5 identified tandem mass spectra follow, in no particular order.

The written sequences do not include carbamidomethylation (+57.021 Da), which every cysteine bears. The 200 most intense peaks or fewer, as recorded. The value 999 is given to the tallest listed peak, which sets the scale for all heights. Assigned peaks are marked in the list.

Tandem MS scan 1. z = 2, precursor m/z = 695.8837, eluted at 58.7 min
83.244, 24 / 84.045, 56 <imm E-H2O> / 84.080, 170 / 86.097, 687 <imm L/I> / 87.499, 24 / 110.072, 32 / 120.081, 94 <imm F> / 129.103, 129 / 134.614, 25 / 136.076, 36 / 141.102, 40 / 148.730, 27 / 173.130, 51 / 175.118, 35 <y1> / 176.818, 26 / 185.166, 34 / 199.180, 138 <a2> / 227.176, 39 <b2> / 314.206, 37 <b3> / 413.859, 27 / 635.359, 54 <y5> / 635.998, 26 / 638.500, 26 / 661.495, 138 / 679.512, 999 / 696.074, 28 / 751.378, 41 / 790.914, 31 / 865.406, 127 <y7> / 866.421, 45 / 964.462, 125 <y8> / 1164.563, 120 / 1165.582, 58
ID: LLSLVDDEAFIR (99%)

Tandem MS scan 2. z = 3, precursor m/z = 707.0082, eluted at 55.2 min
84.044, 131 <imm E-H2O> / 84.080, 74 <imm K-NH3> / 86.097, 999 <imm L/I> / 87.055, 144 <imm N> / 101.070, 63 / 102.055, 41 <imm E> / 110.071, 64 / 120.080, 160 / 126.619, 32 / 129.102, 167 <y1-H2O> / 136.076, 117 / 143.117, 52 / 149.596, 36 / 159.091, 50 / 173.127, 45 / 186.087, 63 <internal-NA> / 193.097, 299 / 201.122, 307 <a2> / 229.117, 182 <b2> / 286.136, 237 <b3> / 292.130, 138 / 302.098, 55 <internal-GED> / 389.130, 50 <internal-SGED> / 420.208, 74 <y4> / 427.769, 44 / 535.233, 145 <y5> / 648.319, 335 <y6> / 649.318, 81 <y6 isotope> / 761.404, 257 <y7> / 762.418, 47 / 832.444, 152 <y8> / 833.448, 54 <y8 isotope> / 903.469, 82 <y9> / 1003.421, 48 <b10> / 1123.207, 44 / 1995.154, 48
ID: DLGLSESGEDVNAAILDESGK (90%)

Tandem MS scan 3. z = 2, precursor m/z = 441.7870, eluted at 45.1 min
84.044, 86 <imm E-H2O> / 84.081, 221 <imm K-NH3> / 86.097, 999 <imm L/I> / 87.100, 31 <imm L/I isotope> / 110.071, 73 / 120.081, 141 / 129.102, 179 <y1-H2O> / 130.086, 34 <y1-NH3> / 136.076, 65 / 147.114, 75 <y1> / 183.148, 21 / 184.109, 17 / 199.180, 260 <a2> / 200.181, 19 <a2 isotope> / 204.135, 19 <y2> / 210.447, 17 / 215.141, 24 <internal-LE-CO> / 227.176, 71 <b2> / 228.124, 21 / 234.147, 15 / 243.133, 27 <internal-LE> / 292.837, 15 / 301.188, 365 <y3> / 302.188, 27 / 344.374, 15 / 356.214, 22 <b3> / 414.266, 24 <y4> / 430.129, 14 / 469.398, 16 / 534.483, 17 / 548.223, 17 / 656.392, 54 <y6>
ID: LLELLPGK (99%)

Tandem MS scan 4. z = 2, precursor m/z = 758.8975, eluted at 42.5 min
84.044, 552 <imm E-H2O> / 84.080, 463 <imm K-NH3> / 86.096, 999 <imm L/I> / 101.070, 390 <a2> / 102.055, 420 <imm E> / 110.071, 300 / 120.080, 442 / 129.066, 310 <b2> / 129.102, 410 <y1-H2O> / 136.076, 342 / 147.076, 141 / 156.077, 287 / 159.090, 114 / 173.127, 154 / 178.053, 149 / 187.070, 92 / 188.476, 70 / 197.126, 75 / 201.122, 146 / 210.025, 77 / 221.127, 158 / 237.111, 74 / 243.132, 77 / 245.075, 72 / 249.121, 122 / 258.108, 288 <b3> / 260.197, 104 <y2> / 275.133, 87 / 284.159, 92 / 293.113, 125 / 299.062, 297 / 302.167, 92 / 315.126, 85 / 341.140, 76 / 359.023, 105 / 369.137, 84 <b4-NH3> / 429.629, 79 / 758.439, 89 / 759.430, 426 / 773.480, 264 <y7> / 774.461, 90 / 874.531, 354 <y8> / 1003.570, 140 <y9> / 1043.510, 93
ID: AGEQQETASLELLK (90%)

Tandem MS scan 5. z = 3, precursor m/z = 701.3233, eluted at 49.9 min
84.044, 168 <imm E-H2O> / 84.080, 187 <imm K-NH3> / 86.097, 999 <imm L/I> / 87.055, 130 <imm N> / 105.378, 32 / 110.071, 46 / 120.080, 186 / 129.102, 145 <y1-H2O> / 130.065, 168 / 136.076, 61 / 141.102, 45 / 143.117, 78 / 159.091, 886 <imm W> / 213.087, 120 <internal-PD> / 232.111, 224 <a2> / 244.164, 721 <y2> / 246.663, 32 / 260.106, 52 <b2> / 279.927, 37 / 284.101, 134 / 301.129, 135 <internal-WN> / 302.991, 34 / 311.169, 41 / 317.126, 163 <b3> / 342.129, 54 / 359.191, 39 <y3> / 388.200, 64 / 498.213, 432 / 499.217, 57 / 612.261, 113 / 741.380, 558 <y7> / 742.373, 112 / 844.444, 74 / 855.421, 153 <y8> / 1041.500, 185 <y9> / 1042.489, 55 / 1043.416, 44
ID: CVGVGESDGSIWNPDGIDPK (90%)

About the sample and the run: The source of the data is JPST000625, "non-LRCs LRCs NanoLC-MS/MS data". Source species: Mus musculus. Proteome comparison of slowly dividing versus rapidly dividing embryonic neural progenitor cells from mouse lateral ganglionic eminence. H2B-GFP label retention after a single doxycycline pulse at E9.5 was used to sort CD133+CD24– progenitors at E17.5 into GFP++ (slowly dividing), GFP+ and GFP– (rapidly dividing) fractions. Enzyme used for proteolysis: trypsin. For these measurements the instrument was Q Exactive.